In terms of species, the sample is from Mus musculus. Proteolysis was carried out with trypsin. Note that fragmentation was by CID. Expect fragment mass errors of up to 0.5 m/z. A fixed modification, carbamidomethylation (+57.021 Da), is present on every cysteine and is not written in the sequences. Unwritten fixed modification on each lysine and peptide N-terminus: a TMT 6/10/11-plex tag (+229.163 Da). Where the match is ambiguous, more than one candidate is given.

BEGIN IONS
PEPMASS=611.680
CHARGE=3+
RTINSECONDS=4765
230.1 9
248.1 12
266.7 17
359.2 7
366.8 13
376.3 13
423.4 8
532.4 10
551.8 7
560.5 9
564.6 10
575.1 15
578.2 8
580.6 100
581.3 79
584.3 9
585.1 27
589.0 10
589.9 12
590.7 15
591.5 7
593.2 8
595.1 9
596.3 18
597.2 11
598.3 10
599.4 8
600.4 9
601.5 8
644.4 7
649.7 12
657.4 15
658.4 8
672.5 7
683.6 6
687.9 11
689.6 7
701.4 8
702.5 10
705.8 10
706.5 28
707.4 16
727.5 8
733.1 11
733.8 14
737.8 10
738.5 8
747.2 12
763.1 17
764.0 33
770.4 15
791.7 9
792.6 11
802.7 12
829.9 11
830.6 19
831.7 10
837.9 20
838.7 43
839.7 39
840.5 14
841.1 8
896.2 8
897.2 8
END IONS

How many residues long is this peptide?
12 residues long.

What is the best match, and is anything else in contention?
1. EAVQLMAEAEKR - 95%

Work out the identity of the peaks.
359.2 is b1; 532.4 is y2 or y7^2; 589.0 is y8^2; 657.4 is b4; 658.4 is b4+i; 702.5 is y10^2; 737.8 is y11^2; 770.4 is b5; 829.9 is b11^2

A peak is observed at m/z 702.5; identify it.
m/z 702.5 corresponds to y10^2, i.e. the last 10 residues (VQLMAEAEKR), charge 2+.

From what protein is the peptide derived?
Beta-soluble NSF attachment protein (Napb, P28663), residues 9 to 20.

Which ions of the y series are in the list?
y8, y10 and y11.

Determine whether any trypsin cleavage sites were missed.
The count is 1, after K11.